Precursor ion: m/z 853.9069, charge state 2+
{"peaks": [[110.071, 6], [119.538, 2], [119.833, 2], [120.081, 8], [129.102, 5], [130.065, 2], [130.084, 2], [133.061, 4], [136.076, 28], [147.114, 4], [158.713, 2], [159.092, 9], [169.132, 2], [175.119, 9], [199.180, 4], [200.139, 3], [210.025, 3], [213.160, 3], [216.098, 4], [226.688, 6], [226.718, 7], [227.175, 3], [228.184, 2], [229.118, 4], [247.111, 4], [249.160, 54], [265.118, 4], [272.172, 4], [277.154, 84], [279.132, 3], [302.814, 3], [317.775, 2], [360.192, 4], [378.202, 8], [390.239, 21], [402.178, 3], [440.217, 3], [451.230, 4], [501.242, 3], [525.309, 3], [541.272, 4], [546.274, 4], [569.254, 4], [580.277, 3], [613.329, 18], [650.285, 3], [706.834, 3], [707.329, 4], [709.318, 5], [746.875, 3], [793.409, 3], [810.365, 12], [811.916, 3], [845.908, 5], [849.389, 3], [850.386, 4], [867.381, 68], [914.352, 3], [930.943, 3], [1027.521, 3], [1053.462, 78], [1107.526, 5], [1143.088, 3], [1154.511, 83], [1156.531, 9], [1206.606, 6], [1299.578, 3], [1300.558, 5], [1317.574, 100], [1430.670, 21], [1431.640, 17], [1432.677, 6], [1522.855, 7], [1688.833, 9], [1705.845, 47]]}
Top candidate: YLIYTWGTEEFER
Probability correct: 0.99
Mods: none
Mass error: +0.3 ppm
Share of listed intensity explained: 72%
Observed mass: 1705.799 Da
Fragment matches: y1 175.119 | y3 451.230 | y4 580.277 | y5 709.318 | y6 810.365 | y7 867.381 | y8 1053.462 | y9 1154.511 | y10 1317.574 | y11 1430.670 | b2 277.154 | b3 390.239 | y9-NH3++ 569.254 | y10-H2O 1299.578 | y10-NH3 1300.558 | y10-H2O++ 650.285 | y11-H2O++ 706.834 | y11-NH3++ 707.329 | a2 249.160 | LI-CO internal 199.180 | LI internal 227.175 | YT internal 265.118 | IYT-H2O internal 360.192 | IYT internal 378.202 | immonium F 120.081 | immonium Y 136.076 | immonium W 159.092

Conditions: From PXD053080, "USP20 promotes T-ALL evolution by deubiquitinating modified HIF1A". The sample was obtained from Homo sapiens. Conditions of this sample: material: cell lysate immunoprecipitate; genotype: USP20-Flag overexpression; treatment: anti-Flag (USP20-Flag) pull-down. Enzyme used for proteolysis: trypsin. The peptides were measured on Orbitrap Exploris 480. Note that fragments of known charge are reported as if singly charged.